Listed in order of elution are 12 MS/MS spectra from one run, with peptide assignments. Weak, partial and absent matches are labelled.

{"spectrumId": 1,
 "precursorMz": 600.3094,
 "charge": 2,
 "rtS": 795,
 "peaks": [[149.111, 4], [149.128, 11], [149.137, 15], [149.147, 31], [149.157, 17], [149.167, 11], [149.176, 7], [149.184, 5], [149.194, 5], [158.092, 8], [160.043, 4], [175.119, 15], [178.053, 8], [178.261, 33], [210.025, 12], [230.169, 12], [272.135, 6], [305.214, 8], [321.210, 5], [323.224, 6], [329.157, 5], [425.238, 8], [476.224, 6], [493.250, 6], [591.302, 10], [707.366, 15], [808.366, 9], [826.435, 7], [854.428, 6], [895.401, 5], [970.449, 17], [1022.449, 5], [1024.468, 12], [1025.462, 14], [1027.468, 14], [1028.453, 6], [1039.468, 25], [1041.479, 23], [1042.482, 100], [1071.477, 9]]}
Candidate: [TMTpro]-SGSGNFGGGR, 80%; else other, 20%
Fragment matches:
| m/z | ion |
|---|---|
| 158.092 | y1-NH3 |
| 175.119 | y1 |
| 272.135 | y3-NH3 |
| 305.214 | whole tag |
| 329.157 | y4-NH3 |
| 476.224 | y5-NH3 |
| 493.250 | y5 |
| 591.302 | precursor-H2O++ |
| 707.366 | b5 |
| 808.366 | y9 |
| 826.435 | a6 |
| 854.428 | b6 |

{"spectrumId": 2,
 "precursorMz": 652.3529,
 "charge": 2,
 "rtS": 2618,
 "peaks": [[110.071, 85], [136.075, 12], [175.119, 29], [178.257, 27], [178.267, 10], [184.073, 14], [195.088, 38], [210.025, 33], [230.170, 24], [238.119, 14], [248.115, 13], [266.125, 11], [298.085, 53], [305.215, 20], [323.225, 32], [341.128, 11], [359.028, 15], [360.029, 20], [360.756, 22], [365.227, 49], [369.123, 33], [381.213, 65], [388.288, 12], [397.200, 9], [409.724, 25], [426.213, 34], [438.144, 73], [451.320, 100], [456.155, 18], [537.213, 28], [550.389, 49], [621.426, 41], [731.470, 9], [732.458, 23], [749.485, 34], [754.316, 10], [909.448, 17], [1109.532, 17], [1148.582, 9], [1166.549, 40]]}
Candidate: unassigned

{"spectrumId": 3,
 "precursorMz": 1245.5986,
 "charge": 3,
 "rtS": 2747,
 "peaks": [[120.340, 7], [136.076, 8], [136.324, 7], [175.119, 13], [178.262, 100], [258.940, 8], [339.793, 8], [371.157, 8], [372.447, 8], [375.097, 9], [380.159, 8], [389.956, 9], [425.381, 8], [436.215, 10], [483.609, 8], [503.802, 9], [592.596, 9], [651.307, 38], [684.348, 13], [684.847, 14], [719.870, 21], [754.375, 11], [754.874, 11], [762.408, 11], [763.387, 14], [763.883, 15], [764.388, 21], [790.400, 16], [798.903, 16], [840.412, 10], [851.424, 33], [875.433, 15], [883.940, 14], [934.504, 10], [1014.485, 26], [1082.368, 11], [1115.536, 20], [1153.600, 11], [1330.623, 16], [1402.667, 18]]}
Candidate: no reliable match

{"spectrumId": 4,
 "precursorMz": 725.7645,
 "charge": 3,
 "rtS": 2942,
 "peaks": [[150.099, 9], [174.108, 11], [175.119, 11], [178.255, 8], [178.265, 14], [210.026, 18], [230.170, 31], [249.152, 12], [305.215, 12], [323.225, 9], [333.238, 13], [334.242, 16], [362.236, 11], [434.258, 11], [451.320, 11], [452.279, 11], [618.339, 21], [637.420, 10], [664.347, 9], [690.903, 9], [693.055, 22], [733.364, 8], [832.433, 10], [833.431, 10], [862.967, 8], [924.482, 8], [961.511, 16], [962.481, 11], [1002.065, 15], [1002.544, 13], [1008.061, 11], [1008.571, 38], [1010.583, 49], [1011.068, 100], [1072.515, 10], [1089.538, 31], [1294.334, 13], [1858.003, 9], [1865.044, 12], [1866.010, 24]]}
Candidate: not identified

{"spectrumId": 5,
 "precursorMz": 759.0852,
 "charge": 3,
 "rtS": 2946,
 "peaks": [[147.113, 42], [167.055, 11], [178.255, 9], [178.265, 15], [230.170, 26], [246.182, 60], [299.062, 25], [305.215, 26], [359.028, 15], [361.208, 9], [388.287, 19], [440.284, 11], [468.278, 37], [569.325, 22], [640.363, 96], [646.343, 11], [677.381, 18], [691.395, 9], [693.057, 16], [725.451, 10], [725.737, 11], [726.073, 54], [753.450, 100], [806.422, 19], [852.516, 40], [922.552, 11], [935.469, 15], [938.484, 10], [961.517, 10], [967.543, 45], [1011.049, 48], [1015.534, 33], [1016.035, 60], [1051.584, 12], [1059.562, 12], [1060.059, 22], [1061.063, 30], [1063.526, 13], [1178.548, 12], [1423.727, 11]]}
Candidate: unassigned

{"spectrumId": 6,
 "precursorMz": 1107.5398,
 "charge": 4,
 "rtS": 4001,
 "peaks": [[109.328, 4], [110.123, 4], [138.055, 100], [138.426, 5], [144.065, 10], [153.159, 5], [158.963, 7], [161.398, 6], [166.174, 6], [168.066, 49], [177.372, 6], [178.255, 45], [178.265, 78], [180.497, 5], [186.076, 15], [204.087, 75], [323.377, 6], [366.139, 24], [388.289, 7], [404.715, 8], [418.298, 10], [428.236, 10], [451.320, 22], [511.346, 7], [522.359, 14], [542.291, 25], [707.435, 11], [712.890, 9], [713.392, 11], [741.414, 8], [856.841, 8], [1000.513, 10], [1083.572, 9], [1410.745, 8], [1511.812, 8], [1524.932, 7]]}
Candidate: no confident match

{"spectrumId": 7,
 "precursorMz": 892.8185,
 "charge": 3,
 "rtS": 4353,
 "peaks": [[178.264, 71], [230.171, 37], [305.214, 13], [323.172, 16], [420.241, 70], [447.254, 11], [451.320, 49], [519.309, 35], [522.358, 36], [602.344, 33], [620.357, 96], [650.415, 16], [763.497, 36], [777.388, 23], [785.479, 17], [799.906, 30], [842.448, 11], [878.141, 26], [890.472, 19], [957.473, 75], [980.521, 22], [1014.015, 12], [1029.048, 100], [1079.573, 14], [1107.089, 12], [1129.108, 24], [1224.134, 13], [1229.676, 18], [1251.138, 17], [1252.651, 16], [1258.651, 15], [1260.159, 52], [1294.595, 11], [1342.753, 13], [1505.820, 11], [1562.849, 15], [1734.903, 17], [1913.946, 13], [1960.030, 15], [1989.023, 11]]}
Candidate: [TMTpro]-AM[Oxidation]QEEEEK[TMTpro]DQALQAK[TMTpro], 60%; else other, 40%
Fragment matches:
| m/z | ion |
|---|---|
| 305.214 | whole tag |
| 451.320 | y1 |
| 522.358 | y2 |
| 650.415 | y3 |
| 763.497 | y4 |
| 957.473 | b11++ |
| 1014.015 | b12++ |
| 1913.946 | b11 |

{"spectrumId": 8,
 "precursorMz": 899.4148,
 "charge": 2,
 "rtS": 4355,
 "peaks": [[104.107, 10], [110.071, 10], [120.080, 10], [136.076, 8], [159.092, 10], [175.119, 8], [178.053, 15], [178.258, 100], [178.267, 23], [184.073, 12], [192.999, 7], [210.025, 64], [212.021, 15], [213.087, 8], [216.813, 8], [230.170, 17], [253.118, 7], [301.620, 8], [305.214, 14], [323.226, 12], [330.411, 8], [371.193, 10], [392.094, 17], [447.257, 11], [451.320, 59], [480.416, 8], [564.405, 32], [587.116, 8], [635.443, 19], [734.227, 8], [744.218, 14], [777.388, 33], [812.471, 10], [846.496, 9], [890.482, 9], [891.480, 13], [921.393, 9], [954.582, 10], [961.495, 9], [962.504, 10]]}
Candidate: no confident match

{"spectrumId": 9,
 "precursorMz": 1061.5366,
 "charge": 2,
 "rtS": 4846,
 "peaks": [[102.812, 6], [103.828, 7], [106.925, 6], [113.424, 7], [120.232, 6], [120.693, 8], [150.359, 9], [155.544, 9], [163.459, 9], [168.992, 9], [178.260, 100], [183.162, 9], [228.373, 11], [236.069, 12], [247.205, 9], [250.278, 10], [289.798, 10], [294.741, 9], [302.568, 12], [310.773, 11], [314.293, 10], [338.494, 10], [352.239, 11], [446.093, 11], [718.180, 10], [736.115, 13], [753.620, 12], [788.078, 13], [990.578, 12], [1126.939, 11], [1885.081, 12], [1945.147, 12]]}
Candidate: no peptide assigned

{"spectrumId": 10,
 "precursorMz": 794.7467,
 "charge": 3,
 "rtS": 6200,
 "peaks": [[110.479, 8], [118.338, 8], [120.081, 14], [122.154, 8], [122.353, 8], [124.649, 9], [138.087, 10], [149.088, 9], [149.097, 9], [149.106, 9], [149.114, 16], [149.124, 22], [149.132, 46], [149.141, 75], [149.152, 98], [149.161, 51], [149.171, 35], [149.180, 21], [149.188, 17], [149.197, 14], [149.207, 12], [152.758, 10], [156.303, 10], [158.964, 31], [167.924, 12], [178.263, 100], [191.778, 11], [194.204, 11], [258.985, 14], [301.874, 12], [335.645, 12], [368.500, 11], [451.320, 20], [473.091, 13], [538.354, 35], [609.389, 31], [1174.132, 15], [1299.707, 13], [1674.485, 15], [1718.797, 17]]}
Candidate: no confident match

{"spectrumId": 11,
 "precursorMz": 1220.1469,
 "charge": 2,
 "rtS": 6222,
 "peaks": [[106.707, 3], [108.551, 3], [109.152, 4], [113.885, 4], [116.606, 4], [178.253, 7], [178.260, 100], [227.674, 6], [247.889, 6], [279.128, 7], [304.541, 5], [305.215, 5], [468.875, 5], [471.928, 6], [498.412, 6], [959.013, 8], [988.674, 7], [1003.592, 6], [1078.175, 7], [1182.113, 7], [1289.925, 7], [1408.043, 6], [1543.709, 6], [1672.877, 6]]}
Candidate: unknown

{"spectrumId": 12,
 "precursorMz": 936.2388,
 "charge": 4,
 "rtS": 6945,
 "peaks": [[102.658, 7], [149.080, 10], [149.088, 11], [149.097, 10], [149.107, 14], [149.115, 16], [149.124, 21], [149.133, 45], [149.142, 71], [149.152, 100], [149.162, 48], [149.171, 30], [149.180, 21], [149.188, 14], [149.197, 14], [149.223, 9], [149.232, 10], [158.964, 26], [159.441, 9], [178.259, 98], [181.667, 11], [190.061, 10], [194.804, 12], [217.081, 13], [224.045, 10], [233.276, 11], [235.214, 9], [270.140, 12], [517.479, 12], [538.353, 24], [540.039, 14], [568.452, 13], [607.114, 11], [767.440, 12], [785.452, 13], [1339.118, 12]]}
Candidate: not identified

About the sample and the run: The sample comes from Mus musculus. Conditions of this sample: material: heart. The proteins underwent trypsin digestion. Acquisition details: instrument Orbitrap Fusion Lumos, fragmentation HCD.